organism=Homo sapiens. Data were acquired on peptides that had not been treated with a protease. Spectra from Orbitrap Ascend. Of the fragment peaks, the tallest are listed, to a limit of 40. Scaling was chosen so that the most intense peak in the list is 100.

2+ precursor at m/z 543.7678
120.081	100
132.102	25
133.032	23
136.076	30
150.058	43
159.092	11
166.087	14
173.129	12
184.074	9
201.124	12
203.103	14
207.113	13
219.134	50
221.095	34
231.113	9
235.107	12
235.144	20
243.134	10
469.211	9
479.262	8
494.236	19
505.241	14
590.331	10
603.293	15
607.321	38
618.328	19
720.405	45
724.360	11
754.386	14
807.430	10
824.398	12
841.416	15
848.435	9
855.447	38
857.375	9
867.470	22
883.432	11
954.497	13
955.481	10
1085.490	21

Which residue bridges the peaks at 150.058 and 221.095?
The spacing of 71.037 matches alanine (A), whose residue mass is 71.037.

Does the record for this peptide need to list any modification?
No reportable modification.

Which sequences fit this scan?
VYQNIFTAM
Estimated probability: 0.99

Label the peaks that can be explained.
150.058 (y1 +M), 221.095 (y2 +A), 469.211 (y4 +FT), 824.398 (y7 +QNI), 505.241 (b4), 618.328 (b5 +I), 848.435 (b7-H2O), 235.144 (a2), 590.331 (a5), 120.081 (immonium F), 136.076 (immonium Y)

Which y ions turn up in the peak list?
y1, y2, y4 and y7.